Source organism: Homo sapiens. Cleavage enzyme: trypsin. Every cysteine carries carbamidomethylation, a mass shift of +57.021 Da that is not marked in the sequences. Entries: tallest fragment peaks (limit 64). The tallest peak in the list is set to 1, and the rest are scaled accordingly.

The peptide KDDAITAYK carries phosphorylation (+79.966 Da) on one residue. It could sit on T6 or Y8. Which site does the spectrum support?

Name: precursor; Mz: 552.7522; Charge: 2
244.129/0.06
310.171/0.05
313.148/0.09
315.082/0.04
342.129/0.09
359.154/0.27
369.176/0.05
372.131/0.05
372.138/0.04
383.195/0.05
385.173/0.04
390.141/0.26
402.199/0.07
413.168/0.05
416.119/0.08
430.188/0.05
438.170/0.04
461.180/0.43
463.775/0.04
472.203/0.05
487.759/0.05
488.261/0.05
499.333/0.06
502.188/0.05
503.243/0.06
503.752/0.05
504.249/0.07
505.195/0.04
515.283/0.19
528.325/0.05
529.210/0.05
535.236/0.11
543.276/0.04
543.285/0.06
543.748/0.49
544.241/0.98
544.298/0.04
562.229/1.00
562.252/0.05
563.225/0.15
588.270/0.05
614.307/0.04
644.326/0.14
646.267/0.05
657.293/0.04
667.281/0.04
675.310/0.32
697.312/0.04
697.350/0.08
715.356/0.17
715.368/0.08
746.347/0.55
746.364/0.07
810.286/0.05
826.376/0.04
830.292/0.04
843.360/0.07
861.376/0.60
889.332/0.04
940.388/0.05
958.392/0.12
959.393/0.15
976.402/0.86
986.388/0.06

The position is Y8, as in KDDAITAY[Phospho]K. Putting the modification on Y8 matches y2 at 390.141, y3 at 461.180 and b6 at 644.326; putting it on T6 does not.

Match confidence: high
Fragment assignments: 390.14: y2, 461.18: y3, 562.23: y4, 675.31: y5, 746.35: y6, 861.38: y7, 976.40: y8, 244.13: b2, 359.15: b3, 430.19: b4, 543.28: b5, 644.33: b6, 715.37: b7, 958.39: b8, 372.13: y2-H2O, 657.29: y5-H2O, 843.36: y7-H2O, 342.13: b3-NH3, 413.17: b4-NH3, 697.35: b7-H2O, 940.39: b8-H2O, 402.20: a4, 515.28: a5, 543.75: parent-H2O 2+, 544.24: parent-NH3 2+, 416.12: TAY[Phospho] internal, 529.21: ITAY[Phospho] internal